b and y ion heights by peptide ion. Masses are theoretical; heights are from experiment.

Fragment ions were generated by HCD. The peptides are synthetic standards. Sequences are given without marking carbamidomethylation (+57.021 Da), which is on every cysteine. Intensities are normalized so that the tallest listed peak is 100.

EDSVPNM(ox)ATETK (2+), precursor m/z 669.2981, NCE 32
147.113 2 y1
245.077 12 b2
248.160 6 y2
332.109 24 b3
377.203 1 y3
405.687 1 y7++
431.177 2 b4
454.213 41 y8++
478.251 4 y4
503.747 2 y9++
549.288 5 y5
696.323 4 y6
810.366 6 y7
907.419 100 y8
1006.487 3 y9
1093.519 3 y10

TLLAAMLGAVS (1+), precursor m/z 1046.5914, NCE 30
215.139 47 b2
328.223 45 b3
399.260 48 b4
470.297 100 b5
601.338 62 b6
771.443 49 b8
842.480 37 b9

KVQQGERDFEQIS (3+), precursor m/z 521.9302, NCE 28
106.050 10 y1
219.134 5 y2
228.171 1 b2
271.158 1 b5++
335.680 1 b6++
356.229 1 b3
413.730 1 b7++
471.244 1 b8++
484.288 1 b4
544.778 7 b9++
609.299 26 b10++
673.328 100 b11++
729.870 16 b12++
941.480 1 b8
1217.591 1 b10

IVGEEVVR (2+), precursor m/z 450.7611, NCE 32
175.119 7 y1
213.160 9 b2
270.181 1 b3
274.187 1 y2
373.256 4 y3
502.298 9 y4
631.341 4 y5
688.362 100 y6
787.431 24 y7